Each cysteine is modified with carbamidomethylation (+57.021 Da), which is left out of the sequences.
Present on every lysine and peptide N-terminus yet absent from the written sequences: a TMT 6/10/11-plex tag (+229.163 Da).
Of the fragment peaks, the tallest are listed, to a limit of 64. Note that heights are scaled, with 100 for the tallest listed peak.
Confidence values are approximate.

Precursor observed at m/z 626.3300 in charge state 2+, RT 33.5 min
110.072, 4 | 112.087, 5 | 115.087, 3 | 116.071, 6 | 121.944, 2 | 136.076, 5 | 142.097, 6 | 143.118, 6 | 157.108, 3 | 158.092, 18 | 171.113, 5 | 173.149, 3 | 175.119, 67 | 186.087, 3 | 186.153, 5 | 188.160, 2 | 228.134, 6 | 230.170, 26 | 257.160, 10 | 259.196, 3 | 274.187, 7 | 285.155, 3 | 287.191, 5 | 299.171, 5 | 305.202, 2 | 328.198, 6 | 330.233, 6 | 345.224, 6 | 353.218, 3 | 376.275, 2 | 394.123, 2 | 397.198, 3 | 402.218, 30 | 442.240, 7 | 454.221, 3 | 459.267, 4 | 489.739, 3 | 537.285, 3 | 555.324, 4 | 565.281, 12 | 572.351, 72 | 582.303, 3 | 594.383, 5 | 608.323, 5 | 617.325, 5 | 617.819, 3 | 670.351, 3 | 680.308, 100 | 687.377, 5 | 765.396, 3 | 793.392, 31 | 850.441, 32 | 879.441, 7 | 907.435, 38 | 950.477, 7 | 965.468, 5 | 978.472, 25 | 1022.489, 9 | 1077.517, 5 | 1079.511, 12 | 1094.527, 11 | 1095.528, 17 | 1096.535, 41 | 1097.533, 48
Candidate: GDYDLNAVR
Confidence: 99%
Modifications: only the fixed ones | Molecular formula: C51[13C]4H87N14[15N]O18 | Cleavages seen: 8 of 8 | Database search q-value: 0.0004 | Measured neutral mass: 1250.645 Da | Stretches of unproven order: none
Assignments: 175.119 y1, 274.187 y2, 345.224 y3, 459.267 y4, 572.351 y5, 687.377 y6, 850.441 y7, 965.468 y8, 287.191 b1, 402.218 b2, 565.281 b3, 680.308 b4, 793.392 b5, 907.435 b6, 978.472 b7, 157.108 y1-H2O, 158.092 y1-NH3, 257.160 y2-NH3, 328.198 y3-NH3, 442.240 y4-NH3, 555.324 y5-NH3, 670.351 y6-NH3, 259.196 a1, 537.285 a3, 765.396 a5, 879.441 a6, 950.477 a7, 617.325 parent-H2O(2+), 617.819 parent-NH3(2+), 143.118 internal-AV-CO, 171.113 internal-AV, 186.087 internal-NA, 228.134 internal-LN, 285.155 internal-NAV, 299.171 internal-LNA, 394.123 internal-DYD, 112.087 immonium R-NH3, 136.076 immonium Y, 230.170 tag ion

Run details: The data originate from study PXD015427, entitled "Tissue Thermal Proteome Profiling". This one is from Rattus norvegicus. Proteins were digested with trypsin. Fragmentation: HCD; instrument: Q Exactive.